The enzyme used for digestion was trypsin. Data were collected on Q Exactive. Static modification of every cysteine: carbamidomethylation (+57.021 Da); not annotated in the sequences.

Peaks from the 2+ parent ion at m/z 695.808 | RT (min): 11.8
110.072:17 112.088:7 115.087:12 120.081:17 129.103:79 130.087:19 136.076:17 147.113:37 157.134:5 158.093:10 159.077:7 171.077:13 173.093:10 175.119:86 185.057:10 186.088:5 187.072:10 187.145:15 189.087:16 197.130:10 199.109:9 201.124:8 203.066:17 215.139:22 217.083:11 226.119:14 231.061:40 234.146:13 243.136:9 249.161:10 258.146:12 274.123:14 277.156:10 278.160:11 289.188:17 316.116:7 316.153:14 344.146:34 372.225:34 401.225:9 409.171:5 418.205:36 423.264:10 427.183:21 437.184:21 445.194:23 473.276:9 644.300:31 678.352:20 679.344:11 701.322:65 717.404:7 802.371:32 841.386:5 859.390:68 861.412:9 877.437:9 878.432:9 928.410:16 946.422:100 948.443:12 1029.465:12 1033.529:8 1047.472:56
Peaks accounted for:
175.119  y(1) +R
418.205  y(4) +GGE
644.300  y(6) +PE
701.322  y(7) +G
802.371  y(8) +T
859.390  y(9) +G
946.422  y(10) +S
1047.472  y(11) +T
231.061  b(2) +DD
344.146  b(3) +L
445.194  b(4) +T
158.093  y(1)-17
841.386  y(9)-18
928.410  y(10)-18
1029.465  y(11)-18
427.183  b(4)-18
203.066  a(2)
316.153  a(3)
159.077  int GT
171.077  int TS-18
187.072  int EG
187.145  int LT-28
189.087  int TS
197.130  int LT-18
215.139  int LT
112.088  immonium R-17
Ranking:
1) DDLTSGTGPEGGER (confidence 99%)
Elemental formula: C54H87N17O26 | Theoretical neutral mass: 1389.6008 Da | Bond coverage: 9 of 13 | Measured neutral mass: 1389.601 Da